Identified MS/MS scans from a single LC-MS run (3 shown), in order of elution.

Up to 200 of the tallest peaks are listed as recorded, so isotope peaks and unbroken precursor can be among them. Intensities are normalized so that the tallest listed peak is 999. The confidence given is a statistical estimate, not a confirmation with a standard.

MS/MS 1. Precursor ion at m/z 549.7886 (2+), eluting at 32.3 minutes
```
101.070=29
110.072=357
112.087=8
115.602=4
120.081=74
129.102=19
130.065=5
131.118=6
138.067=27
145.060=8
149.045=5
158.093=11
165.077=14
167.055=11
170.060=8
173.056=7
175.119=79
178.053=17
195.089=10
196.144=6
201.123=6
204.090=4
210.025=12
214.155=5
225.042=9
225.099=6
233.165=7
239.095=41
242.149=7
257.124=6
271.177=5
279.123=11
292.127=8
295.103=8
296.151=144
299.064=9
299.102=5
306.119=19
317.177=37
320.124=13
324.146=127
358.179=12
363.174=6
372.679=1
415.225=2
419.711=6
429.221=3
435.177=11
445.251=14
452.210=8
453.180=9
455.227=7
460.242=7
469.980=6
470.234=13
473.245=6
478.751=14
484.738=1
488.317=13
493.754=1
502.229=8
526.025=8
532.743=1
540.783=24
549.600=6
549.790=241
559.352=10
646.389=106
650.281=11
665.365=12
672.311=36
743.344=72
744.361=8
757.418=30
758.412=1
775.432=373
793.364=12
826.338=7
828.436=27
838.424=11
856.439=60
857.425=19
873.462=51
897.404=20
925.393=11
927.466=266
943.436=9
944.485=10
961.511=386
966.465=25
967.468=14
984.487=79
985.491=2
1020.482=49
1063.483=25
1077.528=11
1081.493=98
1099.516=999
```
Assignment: HWESASLLR
Conf.: 0.98
Other possibilities: n/a
Elemental formula: C49H75N15O14; Species: Homo sapiens; Precursor neutral mass: 1097.563 Da
Fragment annotation:
m/z 961.511: y8+
m/z 775.432: y7+
m/z 110.072: immonium H
m/z 549.790: precursor++
m/z 296.151: a2+
m/z 324.146: b2+
m/z 646.389: y6+
m/z 175.119: y1+
m/z 757.418: y7-H2O+
m/z 540.783: precursor-H2O++
m/z 488.317: y4+
m/z 793.364: b7-H2O+
m/z 158.093: y1-NH3+
m/z 435.177: b3-H2O+
m/z 944.485: y8-NH3+
m/z 559.352: y5+
m/z 112.087: immonium R-NH3
m/z 201.123: SL internal
m/z 271.177: y2-NH3+
m/z 758.412: y7-NH3+

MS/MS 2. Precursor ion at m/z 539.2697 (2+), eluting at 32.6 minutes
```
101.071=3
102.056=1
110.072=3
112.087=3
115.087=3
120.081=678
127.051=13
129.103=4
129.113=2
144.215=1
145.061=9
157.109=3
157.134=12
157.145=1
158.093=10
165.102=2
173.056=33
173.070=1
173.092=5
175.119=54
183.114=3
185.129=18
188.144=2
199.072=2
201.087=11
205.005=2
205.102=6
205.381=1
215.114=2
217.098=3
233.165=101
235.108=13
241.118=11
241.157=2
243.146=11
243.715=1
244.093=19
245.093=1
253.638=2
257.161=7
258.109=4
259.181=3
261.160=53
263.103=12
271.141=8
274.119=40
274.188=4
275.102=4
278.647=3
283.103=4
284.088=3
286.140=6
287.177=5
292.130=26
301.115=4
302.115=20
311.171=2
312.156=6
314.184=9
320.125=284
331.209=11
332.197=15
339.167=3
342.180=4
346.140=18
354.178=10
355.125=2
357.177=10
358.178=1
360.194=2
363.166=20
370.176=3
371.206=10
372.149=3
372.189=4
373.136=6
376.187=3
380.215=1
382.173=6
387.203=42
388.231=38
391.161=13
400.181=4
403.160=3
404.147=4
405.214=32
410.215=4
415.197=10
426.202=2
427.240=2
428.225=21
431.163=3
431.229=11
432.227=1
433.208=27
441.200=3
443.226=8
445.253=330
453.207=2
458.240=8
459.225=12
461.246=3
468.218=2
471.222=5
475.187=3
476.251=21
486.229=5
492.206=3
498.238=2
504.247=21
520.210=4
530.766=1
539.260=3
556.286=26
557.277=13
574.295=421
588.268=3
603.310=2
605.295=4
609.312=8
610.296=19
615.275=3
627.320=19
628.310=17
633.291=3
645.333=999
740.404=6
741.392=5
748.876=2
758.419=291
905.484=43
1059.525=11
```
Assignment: GDFLAEGGGVR
Conf.: 0.99
Other possibilities: n/a
Elemental formula: C46H72N14O16; Species: Homo sapiens; Precursor neutral mass: 1076.525 Da
Fragment annotation:
m/z 645.333: y7+
m/z 120.081: immonium F
m/z 574.295: y6+
m/z 445.253: y5+
m/z 758.419: y8+
m/z 320.125: b3+
m/z 233.165: FL-CO internal
m/z 175.119: y1+
m/z 261.160: FL internal
m/z 905.484: y9+
m/z 388.231: y4+
m/z 173.056: b2+
m/z 405.214: a4+
m/z 433.208: b4+
m/z 556.286: y6-H2O+
m/z 292.130: a3+
m/z 428.225: y5-NH3+
m/z 504.247: b5+
m/z 476.251: a5+
m/z 302.115: b3-H2O+
m/z 244.093: EGG internal
m/z 627.320: y7-H2O+
m/z 185.129: LA internal
m/z 628.310: y7-NH3+
m/z 332.197: FLA internal
m/z 235.108: DF-CO internal
m/z 263.103: DF internal
m/z 157.134: LA-CO internal
m/z 331.209: y3+
m/z 201.087: AE internal
m/z 158.093: y1-NH3+
m/z 371.206: y4-NH3+
m/z 415.197: b4-H2O+
m/z 145.061: a2+
m/z 314.184: y3-NH3+
m/z 271.141: GGGV internal
m/z 257.161: y2-NH3+
m/z 740.404: y8-H2O+
m/z 173.092: AE-CO internal
m/z 741.392: y8-NH3+
m/z 274.188: y2+
m/z 605.295: a6+
m/z 258.109: AEG internal
m/z 301.115: EGGG internal
m/z 157.109: y1-H2O+
m/z 376.187: DFL internal
m/z 112.087: immonium R-NH3
m/z 633.291: b6+
m/z 615.275: b6-H2O+
m/z 278.647: y6-H2O++
m/z 129.113: immonium R
m/z 102.056: immonium E

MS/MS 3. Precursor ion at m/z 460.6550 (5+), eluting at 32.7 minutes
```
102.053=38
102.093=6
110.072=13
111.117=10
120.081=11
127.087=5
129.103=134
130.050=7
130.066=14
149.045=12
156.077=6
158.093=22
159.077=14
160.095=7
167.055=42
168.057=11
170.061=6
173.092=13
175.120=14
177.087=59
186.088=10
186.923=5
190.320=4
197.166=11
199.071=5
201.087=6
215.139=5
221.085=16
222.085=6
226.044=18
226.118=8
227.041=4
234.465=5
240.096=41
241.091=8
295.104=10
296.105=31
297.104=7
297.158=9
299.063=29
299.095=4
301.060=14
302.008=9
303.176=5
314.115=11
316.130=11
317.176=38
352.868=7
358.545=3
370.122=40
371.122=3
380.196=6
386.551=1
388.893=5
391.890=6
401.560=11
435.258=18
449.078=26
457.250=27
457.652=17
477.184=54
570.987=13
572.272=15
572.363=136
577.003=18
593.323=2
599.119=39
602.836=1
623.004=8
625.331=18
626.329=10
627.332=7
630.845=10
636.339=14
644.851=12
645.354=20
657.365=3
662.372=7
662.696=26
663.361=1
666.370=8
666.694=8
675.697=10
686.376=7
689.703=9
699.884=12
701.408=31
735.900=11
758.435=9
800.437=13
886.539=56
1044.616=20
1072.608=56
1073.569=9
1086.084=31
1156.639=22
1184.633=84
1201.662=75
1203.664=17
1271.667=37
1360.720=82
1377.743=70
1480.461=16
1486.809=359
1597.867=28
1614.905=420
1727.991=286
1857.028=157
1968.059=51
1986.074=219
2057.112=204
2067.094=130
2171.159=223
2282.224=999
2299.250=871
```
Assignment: KNAEELKARISASAEELRQR
Conf.: 0.99
Other possibilities: n/a
Elemental formula: C95H167N33O33; Species: Homo sapiens; Precursor neutral mass: 2298.239 Da
Fragment annotation:
m/z 2299.250: precursor+
m/z 1614.905: y14+
m/z 1486.809: y13+
m/z 1727.991: y15+
m/z 2171.159: y19+
m/z 1986.074: y17+
m/z 2057.112: y18+
m/z 1857.028: y16+
m/z 572.363: y4+
m/z 1968.059: y17-H2O+
m/z 701.408: y5+
m/z 1086.084: y19++
m/z 1597.867: y14-NH3+
m/z 457.250: precursor-NH3^5
m/z 662.696: y17+++
m/z 158.093: y1-NH3+
m/z 572.272: b5+
m/z 175.120: y1+
m/z 699.884: b13++
m/z 297.158: b3-NH3+
m/z 666.370: b18+++
m/z 226.118: b2-NH3+
m/z 686.376: y18+++
m/z 303.176: y2+

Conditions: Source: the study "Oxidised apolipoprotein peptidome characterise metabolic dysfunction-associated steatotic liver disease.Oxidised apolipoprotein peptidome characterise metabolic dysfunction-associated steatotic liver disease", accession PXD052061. Sample source (organism): Homo sapiens. Experimental condition: material: serum. Measurement was carried out with no protease digestion. The experiment used Q Exactive as its mass spectrometer.